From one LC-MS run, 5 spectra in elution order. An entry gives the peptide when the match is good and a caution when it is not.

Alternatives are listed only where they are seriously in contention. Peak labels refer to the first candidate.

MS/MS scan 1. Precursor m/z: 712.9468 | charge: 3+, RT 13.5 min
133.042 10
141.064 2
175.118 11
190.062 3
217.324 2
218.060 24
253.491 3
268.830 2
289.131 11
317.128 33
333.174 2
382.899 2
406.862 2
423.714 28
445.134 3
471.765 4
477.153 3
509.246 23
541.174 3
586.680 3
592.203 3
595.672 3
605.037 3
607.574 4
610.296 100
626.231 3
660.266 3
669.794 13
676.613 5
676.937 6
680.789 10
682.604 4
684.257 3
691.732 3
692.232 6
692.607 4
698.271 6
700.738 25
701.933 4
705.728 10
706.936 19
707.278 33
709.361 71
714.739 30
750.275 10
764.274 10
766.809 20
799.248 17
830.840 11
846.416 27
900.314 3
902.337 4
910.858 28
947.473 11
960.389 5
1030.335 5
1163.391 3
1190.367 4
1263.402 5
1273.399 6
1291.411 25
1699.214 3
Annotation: 175.118 y1+, 509.246 y4+, 610.296 y5+, 709.361 y6+, 846.416 y7+, 423.714 y7++, 947.473 y8+, 669.794 y12++, 766.809 y14++, 830.840 y15++, 910.858 y16++, 607.574 y16+++, 960.389 y17++, 218.060 b2+, 317.128 b3+, 477.153 b4+, 799.248 b7+, 1030.335 b10+, 1190.367 b11+, 1291.411 b12+, 714.739 b13++, 764.274 b14++, 900.314 b17++, 902.337 y16-NH3++, 1273.399 b12-H2O+, 705.728 b13-H2O++, 133.042 a1+, 190.062 a2+, 289.131 a3+, 706.936 p-H2O+++, 707.278 p-NH3+++
Leading candidate: C[+57.0215]GVC[+57.0215]QGDGSSC[+57.0215]THVTGNYR with a sodium ion in place of a proton (+21.982 Da) (unlocalised)
Estimated confidence: fairly confident
Could also be: none in contention
Protein's organism: Mus musculus

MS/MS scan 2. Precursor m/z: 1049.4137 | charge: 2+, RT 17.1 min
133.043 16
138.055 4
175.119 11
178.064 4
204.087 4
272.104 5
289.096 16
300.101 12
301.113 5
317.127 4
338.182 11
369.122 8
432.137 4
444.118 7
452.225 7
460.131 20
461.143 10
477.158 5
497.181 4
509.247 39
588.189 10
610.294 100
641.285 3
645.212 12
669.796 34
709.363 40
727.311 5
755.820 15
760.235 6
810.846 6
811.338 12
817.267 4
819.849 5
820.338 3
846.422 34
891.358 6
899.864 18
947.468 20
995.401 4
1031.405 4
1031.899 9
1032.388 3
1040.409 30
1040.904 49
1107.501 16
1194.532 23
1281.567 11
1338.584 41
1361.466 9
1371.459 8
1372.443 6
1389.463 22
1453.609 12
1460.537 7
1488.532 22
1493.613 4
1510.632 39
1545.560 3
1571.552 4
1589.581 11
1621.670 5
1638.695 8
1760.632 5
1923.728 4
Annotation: 175.119 y1+, 338.182 y2+, 452.225 y3+, 509.247 y4+, 610.294 y5+, 709.363 y6+, 846.422 y7+, 947.468 y8+, 1107.501 y9+, 1194.532 y10+, 1281.567 y11+, 641.285 y11++, 1338.584 y12+, 669.796 y12++, 1453.609 y13+, 727.311 y13++, 1510.632 y14+, 755.820 y14++, 1638.695 y15+, 819.849 y15++, 899.864 y16++, 300.101 b3+, 460.131 b4+, 588.189 b5+, 645.212 b6+, 760.235 b7+, 817.267 b8+, 1389.463 b13+, 1488.532 b14+, 1589.581 b15+, 1760.632 b17+, 1493.613 y14-NH3+, 1621.670 y15-NH3+, 810.846 y15-H2O++, 811.338 y15-NH3++, 891.358 y16-NH3++, 1371.459 b13-H2O+, 1372.443 b13-NH3+, 272.104 a3+, 432.137 a4+, 1361.466 a13+, 1460.537 a14+, 1040.409 p-H2O++, 1040.904 p-NH3++, 289.096 int C[+57.0215]Q, 301.113 int QGD, 317.127 int GVC[+57.0215], 461.143 int C[+57.0215]QGD, 133.043 imm(C(cam))
Leading candidate: C[+39.9949]GVC[+57.0215]QGDGSSC[+57.0215]THVTGNYR
Estimated confidence: leaning
Could also be: none in contention

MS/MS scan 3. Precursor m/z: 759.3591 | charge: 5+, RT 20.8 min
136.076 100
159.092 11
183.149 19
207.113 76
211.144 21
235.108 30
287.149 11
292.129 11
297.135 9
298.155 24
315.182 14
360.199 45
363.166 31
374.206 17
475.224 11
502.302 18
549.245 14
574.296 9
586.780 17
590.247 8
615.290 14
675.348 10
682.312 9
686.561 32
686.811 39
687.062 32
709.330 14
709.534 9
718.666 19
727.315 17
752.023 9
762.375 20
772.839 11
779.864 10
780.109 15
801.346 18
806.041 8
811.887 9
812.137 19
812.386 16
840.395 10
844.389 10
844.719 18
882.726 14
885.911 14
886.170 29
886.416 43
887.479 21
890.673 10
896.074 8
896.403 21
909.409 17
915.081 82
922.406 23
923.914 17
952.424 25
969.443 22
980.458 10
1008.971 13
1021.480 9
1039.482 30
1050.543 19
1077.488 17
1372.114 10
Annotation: 360.199 y3+, 475.224 y4+, 574.296 y5+, 675.348 y6+, 762.375 y7+, 922.406 y8+, 615.290 y10++, 801.346 y13++, 952.424 y16++, 1008.971 y17++, 1077.488 y18++, 718.666 y18+++, 806.041 y20+++, 844.389 y21+++, 882.726 y22+++, 1372.114 y23++, 915.081 y23+++, 969.443 y24+++, 1039.482 y26+++, 235.108 b2+, 363.166 b3+, 549.245 b4+, 887.479 b7+, 1050.543 b8+, 811.887 b13-NH3++, 980.458 b16-NH3++, 207.113 a2+, 183.149 int PL-CO, 211.144 int PL, 292.129 int YQ, 315.182 int WK, 374.206 int PLY, 502.302 int KPLY, 590.247 int PDDYV, 136.076 imm(Y), 159.092 imm(W), 812.386 b13-NH3++ isotope, 844.719 y21+++ isotope
Leading candidate: AYQWKPLYPDDYVHISSKPC[+57.0215]DLH[+57.0215]C[+57.0215]STVDGQR
Estimated confidence: doubtful
Could also be: AYQWKPLYPDDYVH[+57.0215]ISSKPC[+57.0215]DLHC[+57.0215]STVDGQR [doubtful]; AYQWKPLYPDDYVHISSK[+57.0215]PC[+57.0215]DLHC[+57.0215]STVDGQR [doubtful]; AYQWKPLYPDDYVHISSKPC[+57.0215]D[+57.0215]LHC[+57.0215]STVDGQR [doubtful]
Localization is not certain.

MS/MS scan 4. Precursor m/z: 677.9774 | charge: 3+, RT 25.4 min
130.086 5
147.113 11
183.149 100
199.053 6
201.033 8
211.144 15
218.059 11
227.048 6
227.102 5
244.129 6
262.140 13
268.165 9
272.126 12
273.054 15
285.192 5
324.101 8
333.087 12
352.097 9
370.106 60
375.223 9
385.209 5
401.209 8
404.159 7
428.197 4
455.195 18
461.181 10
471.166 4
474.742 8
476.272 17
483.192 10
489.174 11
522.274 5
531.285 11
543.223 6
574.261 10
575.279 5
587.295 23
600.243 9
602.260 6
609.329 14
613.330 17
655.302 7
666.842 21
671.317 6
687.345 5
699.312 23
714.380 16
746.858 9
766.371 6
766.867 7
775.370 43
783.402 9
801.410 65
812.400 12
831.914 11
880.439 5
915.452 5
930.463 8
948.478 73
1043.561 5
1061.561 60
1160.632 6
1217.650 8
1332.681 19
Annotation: 147.113 y1+, 262.140 y2+, 375.223 y3+, 476.272 y4+, 613.330 y5+, 714.380 y6+, 801.410 y7+, 401.209 y7++, 948.478 y8+, 474.742 y8++, 1061.561 y9+, 531.285 y9++, 1160.632 y10+, 1217.650 y11+, 609.329 y11++, 1332.681 y12+, 666.842 y12++, 746.858 y13++, 775.370 y14++, 831.914 y15++, 880.439 y16++, 587.295 y16+++, 273.054 b2+, 370.106 b3+, 483.192 b4+, 130.086 y1-NH3+, 244.129 y2-H2O+, 783.402 y7-H2O+, 930.463 y8-H2O+, 1043.561 y9-H2O+, 522.274 y9-H2O++, 766.371 y14-H2O++, 352.097 b3-H2O+, 455.195 a4+, 183.149 int PI-CO, 211.144 int PI, 218.059 int GC[+57.0215], 227.102 int EP, 268.165 int PIG, 272.126 int DGV, 333.087 int GC[+57.0215]D, 385.209 int DGVL, 428.197 int PIGC[+57.0215], 543.223 int PIGC[+57.0215]D, 600.243 int PIGC[+57.0215]DG, 766.867 y14-H2O++ isotope
Leading candidate: C[+39.9949]EPIGC[+57.0215]DGVLFSTHTLDK
Estimated confidence: leaning
Could also be: none in contention

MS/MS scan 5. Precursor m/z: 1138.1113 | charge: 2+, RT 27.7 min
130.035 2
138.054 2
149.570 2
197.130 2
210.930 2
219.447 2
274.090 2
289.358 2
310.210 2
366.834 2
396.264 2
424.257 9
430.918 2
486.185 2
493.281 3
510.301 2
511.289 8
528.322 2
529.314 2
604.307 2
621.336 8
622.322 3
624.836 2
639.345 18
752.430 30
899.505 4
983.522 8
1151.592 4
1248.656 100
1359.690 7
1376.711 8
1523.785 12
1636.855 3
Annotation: 529.314 y5+, 983.522 y9+, 1151.592 y11+, 1248.656 y12+, 624.836 y12++, 1376.711 y13+, 1523.785 y14+, 1636.855 y15+, 197.130 b2+, 310.210 b3+, 424.257 b4+, 511.289 b5+, 639.345 b6+, 752.430 b7+, 899.505 b8+, 1359.690 y13-NH3+, 493.281 b5-H2O+, 621.336 b6-H2O+, 622.322 b6-NH3+
Leading candidate: [+26.0157]-LGLNSQLFQPPAPEVELGPSR
Estimated confidence: fairly confident
Could also be: none in contention
Modifications: an acetaldehyde adduct on the N-terminus
Calculated mass: 2274.2008 Da
Precursor mass error: +3.2 ppm
Explained intensity: 90%
Protein's organism: Mus musculus
Stretches of unproven order: L1-G2, P11-A12, P13-E16, L17-R21

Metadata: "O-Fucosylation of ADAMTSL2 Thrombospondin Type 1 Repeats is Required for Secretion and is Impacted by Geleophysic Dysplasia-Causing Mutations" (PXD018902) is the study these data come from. Species of origin: Mus musculus. Protease used: trypsin. Spectra were recorded on Q Exactive using HCD fragmentation.